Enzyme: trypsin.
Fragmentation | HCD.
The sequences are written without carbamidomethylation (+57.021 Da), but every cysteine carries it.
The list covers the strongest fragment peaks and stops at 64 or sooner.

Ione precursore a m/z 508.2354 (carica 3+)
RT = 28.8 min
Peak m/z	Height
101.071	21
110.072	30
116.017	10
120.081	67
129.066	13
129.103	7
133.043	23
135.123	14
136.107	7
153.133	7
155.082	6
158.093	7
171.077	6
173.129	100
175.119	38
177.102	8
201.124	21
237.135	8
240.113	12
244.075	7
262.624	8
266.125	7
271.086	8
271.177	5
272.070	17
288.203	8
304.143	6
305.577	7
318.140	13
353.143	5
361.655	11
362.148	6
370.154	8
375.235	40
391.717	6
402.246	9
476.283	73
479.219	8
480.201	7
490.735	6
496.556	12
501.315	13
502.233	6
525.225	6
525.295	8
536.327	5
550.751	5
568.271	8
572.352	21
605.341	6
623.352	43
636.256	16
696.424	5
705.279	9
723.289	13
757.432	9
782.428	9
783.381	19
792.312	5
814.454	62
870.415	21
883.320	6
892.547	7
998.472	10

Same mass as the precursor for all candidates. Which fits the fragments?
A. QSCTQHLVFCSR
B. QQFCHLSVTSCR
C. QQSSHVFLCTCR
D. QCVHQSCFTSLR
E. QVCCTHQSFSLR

D fits best. Matched b and y ions: 1 for A, 1 for B, 1 for C, 10 for D and 4 for E.

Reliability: near certain
Fragment ions:
int. SL-CO 173.129
y4 476.283
immonium F 120.081
y5 623.352
y3 375.235
y1 175.119
immonium H 110.072
immonium C(cam) 133.043
a1 101.071
int. SL 201.124
y7 870.415
y6 783.381
b2-NH3 272.070
b5-NH3 636.256
b6-NH3 723.289
b5-H2O²⁺ 318.140
b6-H2O²⁺ 361.655
y8 998.472
y9²⁺ 568.271
int. VH 237.135
b3-H2O 370.154
y2 288.203
b2-H2O 271.086
int. HQ 266.125
y1-NH3 158.093
b6-NH3²⁺ 362.148
b4 525.225
b7-NH3 883.320
y8-H2O²⁺ 490.735
p-H2O³⁺ 502.233
y5-H2O 605.341
y2-NH3 271.177